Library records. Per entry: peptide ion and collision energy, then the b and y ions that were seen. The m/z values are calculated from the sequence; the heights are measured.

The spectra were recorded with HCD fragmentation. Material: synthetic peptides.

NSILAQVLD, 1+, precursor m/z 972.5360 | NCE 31
202.082 21 b2
247.129 8 y2
315.166 100 b3
346.197 5 y3
428.250 49 b4
474.256 8 y4
499.287 30 b5
627.346 20 b6
726.414 26 b7

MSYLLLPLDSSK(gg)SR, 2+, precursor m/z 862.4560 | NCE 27
175.119 1 y1
382.143 7 b3
495.227 10 b4
502.262 3 y8^2
558.804 2 y9^2
608.311 12 b5
678.353 5 y5
721.395 5 b6
753.420 2 y12^2
793.380 3 y6
906.464 2 y7
1003.517 100 y8
1046.559 2 b9
1116.601 24 y9
1229.685 13 y10

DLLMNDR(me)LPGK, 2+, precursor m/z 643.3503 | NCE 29
147.113 10 y1
204.134 8 y2
229.118 78 b2
301.187 66 y3
342.202 49 b3
414.271 4 y4
472.753 32 y8^2
473.243 8 b4
529.295 86 y9^2
584.388 24 y5
585.837 34 y10^2
587.286 2 b5
699.415 17 y6
702.313 3 b6
813.458 73 y7
872.429 15 b7
944.498 100 y8
985.514 57 b8
1057.582 37 y9
1139.588 12 b10

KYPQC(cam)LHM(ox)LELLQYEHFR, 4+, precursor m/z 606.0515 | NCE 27
175.119 8 y1
230.127 8 y3^2
292.166 19 b2
322.187 8 y2
376.180 12 y5^2
440.209 4 y6^2
459.246 15 y3
496.751 4 y7^2
588.289 27 y4
658.810 23 b10^2
674.356 8 y10^2
710.680 100 y16^3
715.352 35 b11^2
747.874 4 y11^2
751.352 27 y5
765.035 19 y17^3
771.894 15 b12^2
816.404 8 y12^2
835.923 8 b13^2
879.411 19 y6
952.961 8 y14^2
992.495 4 y7

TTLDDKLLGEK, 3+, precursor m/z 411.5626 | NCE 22
147.113 3 y1
203.103 18 b2
280.176 1 y5^2
333.177 7 y3
344.224 3 y6^2
401.737 25 y7^2
431.214 2 b4
446.261 8 y4
459.251 18 y8^2
515.793 100 y9^2
559.345 5 y5
566.316 39 y10^2
687.440 1 y6
802.467 3 y7
917.494 4 y8

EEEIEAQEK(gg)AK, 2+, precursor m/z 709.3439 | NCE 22
147.113 5 y1
218.150 7 y2
259.092 17 b2
388.135 42 b3
460.288 17 y3
501.219 24 b4
515.780 5 y8^2
580.301 21 y9^2
589.330 29 y4
630.262 24 b5
644.823 5 y10^2
701.299 19 b6
717.389 40 y5
788.426 80 y6
829.357 9 b7
917.469 100 y7
958.400 7 b8
1030.553 32 y8
1159.595 17 y9
1271.575 5 b10

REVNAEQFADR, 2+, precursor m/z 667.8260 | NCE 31
175.119 100 y1
286.151 5 b2
385.219 4 b3
414.204 3 b7^2
499.262 4 b4
508.251 3 y4
570.299 6 b5
636.310 21 y5
699.342 25 b6
827.401 19 b7
836.390 7 y7
950.433 8 y8
974.469 10 b8
1045.506 11 b9
1049.501 11 y9
1160.533 69 b10
1178.544 21 y10